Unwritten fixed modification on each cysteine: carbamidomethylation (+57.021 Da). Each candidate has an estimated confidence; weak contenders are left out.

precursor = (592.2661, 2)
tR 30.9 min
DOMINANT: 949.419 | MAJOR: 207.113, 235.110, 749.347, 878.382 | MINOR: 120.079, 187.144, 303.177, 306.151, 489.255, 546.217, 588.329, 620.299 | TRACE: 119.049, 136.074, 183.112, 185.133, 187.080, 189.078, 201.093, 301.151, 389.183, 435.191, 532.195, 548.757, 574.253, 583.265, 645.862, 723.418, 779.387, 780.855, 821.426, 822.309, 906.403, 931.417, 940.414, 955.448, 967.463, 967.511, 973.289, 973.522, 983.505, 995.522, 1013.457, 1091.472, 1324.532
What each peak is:
imm(F) 120.079
a2 207.113
b2 235.110
y2 303.177
b3 306.151
b4 435.191
y3 489.255
b5-H2O 546.217
y8^2 548.757
precursor-H2O^2 583.265
y4 620.299
y5 749.347
y6 878.382
y7-H2O 931.417
y7 949.419
Peptide call: SFAEEMWQR (99%)
Calculated monoisotopic mass: 1182.5128 Da | Error: +4.1 ppm | Backbone bonds with an ion: 7 of 8 | Measured neutral mass: 1182.518 Da | Stretches of unproven order: Q8-R9

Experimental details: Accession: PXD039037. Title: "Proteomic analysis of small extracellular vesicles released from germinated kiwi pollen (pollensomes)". The sample material stems from Actinidia chinensis. Sample details: material: extracellular vesicles from pollen; treatment: germinated pollen; medium: germination medium (10% sucrose, boric acid, calcium nitrate). Cleaved with trypsin. Instrument of acquisition: TripleTOF 6600.